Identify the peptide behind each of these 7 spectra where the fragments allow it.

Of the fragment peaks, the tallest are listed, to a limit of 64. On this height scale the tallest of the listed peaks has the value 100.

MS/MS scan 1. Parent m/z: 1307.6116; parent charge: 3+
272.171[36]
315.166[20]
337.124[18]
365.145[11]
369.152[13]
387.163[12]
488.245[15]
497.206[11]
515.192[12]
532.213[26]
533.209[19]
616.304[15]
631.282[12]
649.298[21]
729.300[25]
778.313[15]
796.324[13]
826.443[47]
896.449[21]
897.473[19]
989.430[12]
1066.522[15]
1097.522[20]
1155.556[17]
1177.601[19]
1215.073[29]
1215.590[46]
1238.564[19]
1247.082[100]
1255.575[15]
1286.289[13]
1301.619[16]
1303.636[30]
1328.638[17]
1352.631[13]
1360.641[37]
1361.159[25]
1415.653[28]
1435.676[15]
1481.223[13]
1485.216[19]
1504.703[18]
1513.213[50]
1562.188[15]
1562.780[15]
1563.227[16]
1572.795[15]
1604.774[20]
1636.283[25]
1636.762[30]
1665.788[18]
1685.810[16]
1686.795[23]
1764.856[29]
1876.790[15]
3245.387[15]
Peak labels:
mz,ion
272.171,y2
315.166,internal GSAV
365.145,internal NSY
369.152,b4-H2O
387.163,b4
488.245,y4
497.206,internal SYVM(+15.99)
532.213,b5-H2O
533.209,b5-NH3
616.304,y5
631.282,b6-H2O
649.298,b6
778.313,b7-H2O
796.324,b7
826.443,y7
897.473,y8
1097.522,y20++
1215.073,y23-CH4SO++
1215.590,y23-CH4SO++ 13C
1238.564,y23-NH3++
1247.082,y23++
1301.619,y11
1303.636,y24++
1328.638,y25-CH4SO++
1360.641,y25++
1361.159,y25++ 13C
1415.653,y12
1481.223,y28-CH4SO++
1504.703,y28-NH3++
1513.213,y28++
1562.780,y29++
1636.283,y30++
1636.762,y30++ 13C
1665.788,y14
1685.810,y31++
1764.856,y15
Ranked matches:
#1 NANSYVM(+15.99)VGTFNLPSDGSAVDVHINM(+15.99)EQAPIQSEPR with an M+1 precursor, probability 98%
Cleavages seen: 18 of 35
Source protein: Large proline-rich protein BAG6 (BAG6, P46379)
Position in protein: 128-163
Order not fixed by the main ion series: N1-S4, G9-F11, P14-D16, G17-D21, H23-I24, M26-Q28, P30-I31, S33-E34, P35-R36

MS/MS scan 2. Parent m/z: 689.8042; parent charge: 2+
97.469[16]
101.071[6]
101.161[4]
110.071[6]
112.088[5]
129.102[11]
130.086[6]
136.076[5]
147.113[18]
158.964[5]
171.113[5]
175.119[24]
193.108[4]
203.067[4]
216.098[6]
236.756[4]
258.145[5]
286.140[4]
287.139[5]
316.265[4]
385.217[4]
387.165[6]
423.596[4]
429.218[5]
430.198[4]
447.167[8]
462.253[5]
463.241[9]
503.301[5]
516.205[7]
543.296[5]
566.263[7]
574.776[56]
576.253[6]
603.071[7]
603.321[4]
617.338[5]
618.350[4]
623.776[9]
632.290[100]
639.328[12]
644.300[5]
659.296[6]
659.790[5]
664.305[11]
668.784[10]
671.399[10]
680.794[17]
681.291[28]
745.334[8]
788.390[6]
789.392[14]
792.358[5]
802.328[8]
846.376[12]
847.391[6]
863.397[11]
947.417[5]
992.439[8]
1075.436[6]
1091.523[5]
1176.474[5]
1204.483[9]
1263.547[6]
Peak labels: none
Ranked matches: unknown

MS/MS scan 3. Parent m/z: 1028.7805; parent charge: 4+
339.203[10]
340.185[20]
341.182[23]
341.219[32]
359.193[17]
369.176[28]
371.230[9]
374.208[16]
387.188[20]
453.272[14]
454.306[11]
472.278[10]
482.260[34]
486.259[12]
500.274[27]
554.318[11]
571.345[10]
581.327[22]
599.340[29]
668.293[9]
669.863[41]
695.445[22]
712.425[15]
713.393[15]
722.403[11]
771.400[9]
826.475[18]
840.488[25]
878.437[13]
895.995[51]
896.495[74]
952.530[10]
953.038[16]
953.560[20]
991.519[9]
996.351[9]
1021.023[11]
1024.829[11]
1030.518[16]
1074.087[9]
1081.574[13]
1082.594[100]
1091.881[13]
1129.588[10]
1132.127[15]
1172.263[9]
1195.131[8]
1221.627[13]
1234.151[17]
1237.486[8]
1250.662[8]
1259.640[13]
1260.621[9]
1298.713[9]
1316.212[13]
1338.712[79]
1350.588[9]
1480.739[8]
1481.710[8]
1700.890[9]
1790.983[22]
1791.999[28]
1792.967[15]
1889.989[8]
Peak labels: none
Ranked matches: no confident match

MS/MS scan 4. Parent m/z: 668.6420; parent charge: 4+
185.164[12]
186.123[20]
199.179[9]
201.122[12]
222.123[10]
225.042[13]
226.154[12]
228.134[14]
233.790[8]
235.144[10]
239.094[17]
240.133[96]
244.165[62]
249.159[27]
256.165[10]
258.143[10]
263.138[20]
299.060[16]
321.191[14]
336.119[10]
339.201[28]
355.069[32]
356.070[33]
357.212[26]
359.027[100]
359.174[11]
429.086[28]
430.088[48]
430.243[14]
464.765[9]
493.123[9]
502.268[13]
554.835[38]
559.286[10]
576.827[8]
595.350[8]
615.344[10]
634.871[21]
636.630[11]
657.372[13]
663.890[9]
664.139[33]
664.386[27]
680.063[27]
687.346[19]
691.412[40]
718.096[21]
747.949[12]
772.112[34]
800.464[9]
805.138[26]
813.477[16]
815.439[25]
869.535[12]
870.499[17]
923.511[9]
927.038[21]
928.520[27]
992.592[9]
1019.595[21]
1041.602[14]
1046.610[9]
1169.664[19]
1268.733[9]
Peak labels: none
Ranked matches: unassigned

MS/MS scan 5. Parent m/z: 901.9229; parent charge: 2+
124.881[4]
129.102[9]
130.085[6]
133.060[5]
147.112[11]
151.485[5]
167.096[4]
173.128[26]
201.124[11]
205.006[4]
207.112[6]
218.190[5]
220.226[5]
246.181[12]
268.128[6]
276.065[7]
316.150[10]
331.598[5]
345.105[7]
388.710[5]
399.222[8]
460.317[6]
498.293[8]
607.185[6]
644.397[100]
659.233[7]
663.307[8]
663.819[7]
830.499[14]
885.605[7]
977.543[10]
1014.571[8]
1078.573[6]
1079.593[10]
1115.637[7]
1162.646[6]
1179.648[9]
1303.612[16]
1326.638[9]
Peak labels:
mz,ion
129.102,y1-H2O
130.085,y1-NH3
147.112,y1
173.128,a2
201.124,b2
246.181,y2
276.065,internal DC(+57.02)
316.150,b3
399.222,internal PSTL
460.317,y4
498.293,internal PSTLV
644.397,y6
663.819,y12++
830.499,y8
977.543,y9
1014.571,y10-CH4SO
1078.573,y10
1079.593,y10 13C
1115.637,y11-CH4SO
1162.646,y11-NH3
1179.648,y11
1326.638,y12
Ranked matches:
#1 TVDC(+57.02)M(+15.99)TTM(+15.99)SVPSTLVK with an M+1 precursor, probability 99%
Cleavages seen: 11 of 15
Source protein: WD repeat and FYVE domain-containing protein 3 (WDFY3, Q8IZQ1)
Position in protein: 140-155
Order not fixed by the main ion series: T1-V2, S9-V10, P11-S12, T13-L14

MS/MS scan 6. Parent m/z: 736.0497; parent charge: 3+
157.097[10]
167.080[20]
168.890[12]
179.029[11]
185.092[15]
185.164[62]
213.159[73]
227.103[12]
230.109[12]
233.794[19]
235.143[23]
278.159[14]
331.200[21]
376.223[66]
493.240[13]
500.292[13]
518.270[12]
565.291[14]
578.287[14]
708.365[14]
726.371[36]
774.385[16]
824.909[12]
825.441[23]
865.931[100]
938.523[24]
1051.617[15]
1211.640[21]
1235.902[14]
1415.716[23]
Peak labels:
mz,ion
157.097,internal PS-CO
167.080,internal PS-H2O
185.092,internal PS
185.164,a2
213.159,b2
376.223,b3
518.270,y4
708.365,y12++
726.371,y6
825.441,y7
865.931,y15++
938.523,y8
1051.617,y9
1211.640,y10
1415.716,y12
Ranked matches:
#1 VLYVPSMGFC(+57.02)ILVAHGWQK with an M+1 precursor, probability 99%
Cleavages seen: 10 of 18
Source protein: Protein O-mannosyl-transferase TMTC3 (TMTC3, Q6ZXV5)
Position in protein: 377-395
Order not fixed by the main ion series: V1-L2, P5-M7, G8-F9, A14-H15, G16-K19

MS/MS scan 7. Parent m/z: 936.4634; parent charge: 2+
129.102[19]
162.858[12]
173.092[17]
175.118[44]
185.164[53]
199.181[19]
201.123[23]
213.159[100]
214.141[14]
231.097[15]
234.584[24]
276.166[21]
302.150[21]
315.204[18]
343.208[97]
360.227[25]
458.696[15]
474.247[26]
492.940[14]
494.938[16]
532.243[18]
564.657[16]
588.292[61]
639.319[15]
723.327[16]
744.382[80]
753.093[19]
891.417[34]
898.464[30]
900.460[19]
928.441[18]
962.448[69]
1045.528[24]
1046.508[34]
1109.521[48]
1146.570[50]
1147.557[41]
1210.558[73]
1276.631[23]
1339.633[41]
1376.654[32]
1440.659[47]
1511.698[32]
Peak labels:
mz,ion
173.092,internal AT
175.118,y1
185.164,a2
213.159,b2
231.097,internal TE
343.208,y3
360.227,b3
474.247,y4
588.292,y5
744.382,y7
891.417,y8
898.464,y9-CH4SO
962.448,y9
1045.528,y10-CH4SO
1109.521,y10
1146.570,y11-CH4SO
1147.557,y11-CH4SO 13C
1210.558,y11
1376.654,y13-CH4SO
1440.659,y13
1511.698,y14
Ranked matches:
#1 VLFATETFAM(+15.99)GVNMPAR with an M+1 precursor, probability 99%
Cleavages seen: 12 of 16
Source protein: Superkiller complex protein 2 (SKIC2, Q15477)
Position in protein: 658-674
Order not fixed by the main ion series: V1-L2, T5-E6, G11-V12, P15-A16

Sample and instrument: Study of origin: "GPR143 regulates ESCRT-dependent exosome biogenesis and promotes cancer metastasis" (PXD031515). The sample material stems from Homo sapiens. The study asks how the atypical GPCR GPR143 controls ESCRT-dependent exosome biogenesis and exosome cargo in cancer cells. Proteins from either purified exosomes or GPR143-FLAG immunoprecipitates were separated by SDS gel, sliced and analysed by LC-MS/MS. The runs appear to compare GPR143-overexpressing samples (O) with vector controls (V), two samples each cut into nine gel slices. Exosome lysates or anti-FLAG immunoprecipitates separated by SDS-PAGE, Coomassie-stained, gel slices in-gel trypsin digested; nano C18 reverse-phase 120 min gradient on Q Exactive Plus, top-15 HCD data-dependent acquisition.